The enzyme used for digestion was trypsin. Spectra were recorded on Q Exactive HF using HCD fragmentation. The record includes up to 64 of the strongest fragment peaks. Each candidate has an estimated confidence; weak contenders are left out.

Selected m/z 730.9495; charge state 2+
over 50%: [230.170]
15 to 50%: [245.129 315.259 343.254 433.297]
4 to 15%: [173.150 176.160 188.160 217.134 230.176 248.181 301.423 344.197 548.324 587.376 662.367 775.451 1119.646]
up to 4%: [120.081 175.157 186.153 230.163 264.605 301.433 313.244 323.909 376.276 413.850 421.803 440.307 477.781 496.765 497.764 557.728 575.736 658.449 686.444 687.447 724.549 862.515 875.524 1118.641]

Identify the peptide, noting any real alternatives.
(tmt)-LPFVINDGK(tmt)
Posterior probability: 99%
Could also be: none found

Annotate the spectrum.
whole tag = 230.17, y2 = 433.30, a1 = 315.26, b1 = 343.25, internal PFV = 344.20, y4 = 662.37, y3 = 548.32, y5 = 775.45, b3 = 587.38, y1 = 376.28, immonium F = 120.08, y8 = 1118.64, a4 = 658.45, b4 = 686.44, b2 = 440.31

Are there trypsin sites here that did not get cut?
It has none.

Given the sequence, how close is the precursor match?
Theoretical m/z 730.9475; mass error +2.7 ppm.

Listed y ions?
y1, y2, y3, y4, y5 and y8.

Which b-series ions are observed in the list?
b1, b2, b3 and b4.